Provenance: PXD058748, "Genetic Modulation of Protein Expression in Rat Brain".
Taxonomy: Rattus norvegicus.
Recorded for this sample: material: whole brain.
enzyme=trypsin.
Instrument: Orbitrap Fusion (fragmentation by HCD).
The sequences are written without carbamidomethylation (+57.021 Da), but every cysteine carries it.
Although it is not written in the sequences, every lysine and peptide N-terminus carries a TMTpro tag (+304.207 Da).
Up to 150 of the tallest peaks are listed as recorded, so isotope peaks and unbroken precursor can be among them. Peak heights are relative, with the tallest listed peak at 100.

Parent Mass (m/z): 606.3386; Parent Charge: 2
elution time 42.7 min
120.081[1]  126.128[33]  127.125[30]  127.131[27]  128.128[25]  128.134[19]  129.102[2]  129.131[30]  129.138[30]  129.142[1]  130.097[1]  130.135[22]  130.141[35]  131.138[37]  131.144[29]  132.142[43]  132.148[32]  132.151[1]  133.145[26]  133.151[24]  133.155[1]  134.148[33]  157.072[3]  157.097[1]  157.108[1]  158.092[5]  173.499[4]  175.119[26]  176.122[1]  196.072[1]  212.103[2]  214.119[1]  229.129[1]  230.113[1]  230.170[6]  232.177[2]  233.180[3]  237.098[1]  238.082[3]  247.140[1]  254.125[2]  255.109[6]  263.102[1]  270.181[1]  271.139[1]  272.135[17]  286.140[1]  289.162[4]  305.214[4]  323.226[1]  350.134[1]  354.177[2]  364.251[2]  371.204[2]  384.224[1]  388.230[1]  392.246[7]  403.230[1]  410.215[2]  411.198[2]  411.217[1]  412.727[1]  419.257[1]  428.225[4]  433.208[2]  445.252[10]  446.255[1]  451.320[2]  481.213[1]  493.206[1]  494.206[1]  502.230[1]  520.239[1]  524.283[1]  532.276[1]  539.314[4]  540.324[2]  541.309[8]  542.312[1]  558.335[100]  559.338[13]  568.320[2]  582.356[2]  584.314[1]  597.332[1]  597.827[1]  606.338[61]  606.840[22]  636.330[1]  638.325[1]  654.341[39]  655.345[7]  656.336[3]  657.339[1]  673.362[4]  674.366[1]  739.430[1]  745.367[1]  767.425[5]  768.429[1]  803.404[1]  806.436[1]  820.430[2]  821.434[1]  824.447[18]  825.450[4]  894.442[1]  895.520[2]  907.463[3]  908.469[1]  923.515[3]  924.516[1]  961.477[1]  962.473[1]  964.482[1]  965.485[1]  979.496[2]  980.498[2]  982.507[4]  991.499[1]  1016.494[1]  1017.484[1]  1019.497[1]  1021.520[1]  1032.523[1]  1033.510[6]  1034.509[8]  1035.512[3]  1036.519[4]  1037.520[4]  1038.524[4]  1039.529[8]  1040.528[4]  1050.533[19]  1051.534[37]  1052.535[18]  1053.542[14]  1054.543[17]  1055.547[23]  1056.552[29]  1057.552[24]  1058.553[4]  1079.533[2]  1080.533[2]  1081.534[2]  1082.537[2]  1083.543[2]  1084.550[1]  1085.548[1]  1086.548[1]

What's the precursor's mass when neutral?
The calculation (m/z − 1.00728) × 2 returns 1210.663 Da.

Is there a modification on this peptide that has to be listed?
The answer is no.

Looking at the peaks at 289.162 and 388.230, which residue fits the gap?
Subtraction gives 99.068, which matches the residue mass of valine (V) (99.068).

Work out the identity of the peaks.
175.119: y1 +R, 289.162: y2 +N, 388.230: y3 +V, 445.252: y4 +G, 558.335: y5 +I, 673.362: y6 +D, 820.430: y7 +F, 392.246: b1 +S, 539.314: b2 +F, 654.341: b3 +D, 767.425: b4 +I, 824.447: b5 +G, 923.515: b6 +V, 157.108: y1-H2O, 158.092: y1-NH3, 272.135: y2-NH3, 371.204: y3-NH3, 428.225: y4-NH3, 541.309: y5-NH3, 656.336: y6-NH3, 803.404: y7-NH3, 636.330: b3-H2O, 806.436: b5-H2O, 364.251: a1, 739.430: a4, 895.520: a6, 597.332: precursor-H2O++, 597.827: precursor-NH3++, 606.338: precursor++, 129.102: int(GV-CO), 157.097: int(GV), 214.119: int(VN), 263.102: int(FD), 270.181: int(IGV), 271.139: int(GVN), 286.140: int(DIG), 384.224: int(IGVN), 433.208: int(FDIG), 120.081: immonium F, 305.214: intact tag, 126.128: tag reporter, 127.125: tag reporter, 127.131: tag reporter, 128.128: tag reporter, 128.134: tag reporter, 129.131: tag reporter, 129.138: tag reporter, 129.142: tag reporter, 130.135: tag reporter, 130.141: tag reporter, 131.138: tag reporter, 131.144: tag reporter, 132.142: tag reporter, 132.148: tag reporter, 132.151: tag reporter, 133.145: tag reporter, 133.151: tag reporter, 133.155: tag reporter, 134.148: tag reporter, 176.122: y1 iso1, 446.255: y4 iso1, 542.312: y5-NH3 iso1, 559.338: y5 iso1, 606.840: precursor++ iso1, 655.345: b3 iso1, 657.339: y6-NH3 iso1, 674.366: y6 iso1, 768.429: b4 iso1, 821.434: y7 iso1, 825.450: b5 iso1, 924.516: b6 iso1

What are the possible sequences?
SFDIGVNR [99%]

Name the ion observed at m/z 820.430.
The peak at m/z 820.430 is y7: the last 7 residues (FDIGVNR), charge 1+.

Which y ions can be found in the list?
y1, y2, y3, y4, y5, y6 and y7.